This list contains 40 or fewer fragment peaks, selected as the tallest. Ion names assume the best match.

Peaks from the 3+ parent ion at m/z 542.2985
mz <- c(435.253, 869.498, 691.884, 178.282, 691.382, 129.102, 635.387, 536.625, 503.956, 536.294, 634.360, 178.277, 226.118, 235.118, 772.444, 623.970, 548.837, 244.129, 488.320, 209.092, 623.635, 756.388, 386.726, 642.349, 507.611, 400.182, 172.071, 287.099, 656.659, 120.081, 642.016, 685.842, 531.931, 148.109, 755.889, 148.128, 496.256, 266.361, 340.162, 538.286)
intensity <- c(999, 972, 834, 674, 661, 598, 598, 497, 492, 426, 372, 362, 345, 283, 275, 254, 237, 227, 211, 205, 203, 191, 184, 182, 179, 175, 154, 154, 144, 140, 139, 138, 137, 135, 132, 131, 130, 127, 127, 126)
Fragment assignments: 488.320 -> y(4) | 635.387 -> y(5) +F | 772.444 -> y(6) +H | 386.726 -> y(6)++ | 869.498 -> y(7) +P | 435.253 -> y(7)++ | 634.360 -> y(11)++ | 691.382 -> y(12)++ +N | 503.956 -> y(13)+++ +K | 244.129 -> b(2) +DK | 756.388 -> b(7) | 226.118 -> b(2)-H2O | 340.162 -> b(3)-H2O | 536.294 -> prec-H2O+++ | 536.625 -> prec-NH3+++ | 172.071 -> internal NG | 235.118 -> internal PH | 287.099 -> internal NGD | 400.182 -> internal NGDL | 120.081 -> F immonium | 691.884 -> y(12)++ M+1
Candidate: DKNGDLLPHFITVR, probability 90%
Formula: C73H117N21O21
Error: +0.2 ppm
Cleavages seen: 7 of 13
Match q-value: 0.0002
Protein: Glycine--tRNA ligase beta subunit (glyS, P54381)
Position in protein: 289-302
Species: Bacillus subtilis

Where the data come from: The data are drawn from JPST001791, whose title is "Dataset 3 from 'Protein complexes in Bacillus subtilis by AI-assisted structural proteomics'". In terms of species, the sample is from Bacillus subtilis subsp. subtilis str. 168. Experimental condition: strain: 168; material: cells, soluble proteome; treatment: in-cell crosslinking with DSSO; extract: crosslinked peptides enriched by cation exchange and size exclusion chromatography. Proteolytic enzyme: trypsin. Source instrument: Orbitrap Fusion Lumos.